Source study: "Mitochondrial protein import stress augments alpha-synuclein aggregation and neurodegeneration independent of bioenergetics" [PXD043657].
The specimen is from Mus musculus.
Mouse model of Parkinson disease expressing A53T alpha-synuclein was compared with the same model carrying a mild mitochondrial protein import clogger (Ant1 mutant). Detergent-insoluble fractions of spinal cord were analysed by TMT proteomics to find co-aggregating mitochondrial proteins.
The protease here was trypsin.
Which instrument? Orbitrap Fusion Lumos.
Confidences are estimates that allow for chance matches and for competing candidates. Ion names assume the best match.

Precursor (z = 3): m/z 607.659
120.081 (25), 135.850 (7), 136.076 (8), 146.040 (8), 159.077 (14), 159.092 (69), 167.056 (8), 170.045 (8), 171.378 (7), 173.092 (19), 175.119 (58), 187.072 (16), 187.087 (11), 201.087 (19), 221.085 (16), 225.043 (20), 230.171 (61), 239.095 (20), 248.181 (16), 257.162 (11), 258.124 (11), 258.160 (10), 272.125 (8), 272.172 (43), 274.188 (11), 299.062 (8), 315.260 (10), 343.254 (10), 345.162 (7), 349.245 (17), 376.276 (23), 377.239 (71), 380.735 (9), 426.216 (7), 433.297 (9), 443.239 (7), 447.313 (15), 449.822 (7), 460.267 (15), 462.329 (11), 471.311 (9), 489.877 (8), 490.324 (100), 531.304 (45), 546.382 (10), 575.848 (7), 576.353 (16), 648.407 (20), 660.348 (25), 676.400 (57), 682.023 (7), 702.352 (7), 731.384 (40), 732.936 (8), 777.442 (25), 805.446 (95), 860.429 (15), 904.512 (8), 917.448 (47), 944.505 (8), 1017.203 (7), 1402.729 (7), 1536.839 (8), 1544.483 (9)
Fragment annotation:
mz,ion
120.081,immonium F
159.077,GE-CO internal
159.092,immonium W
173.092,EA-CO internal
175.119,y1
187.072,GE internal
201.087,EA internal
230.171,whole tag
257.162,y2-NH3
258.124,AW internal
272.125,AEA internal
274.188,y2
349.245,a1
377.239,b1
443.239,y3-NH3
460.267,y3
462.329,a2
490.324,b2
531.304,y4
648.407,a3
660.348,y5
676.400,b3
731.384,y6
805.446,b4
860.429,y7
904.512,b5
917.448,y8
First choice: (tmt)-FLWEVGEAEAWVR (prob. 99%)
Modified residues: a TMT 6/10/11-plex tag on the N-terminus | Elemental formula: C84[13C]4H126N19[15N]O22 | Calculated mass: 1819.9460 Da | Bond coverage: 12 of 12 | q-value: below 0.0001 | Protein's organism: Mus musculus | Order not shown by the fragments: none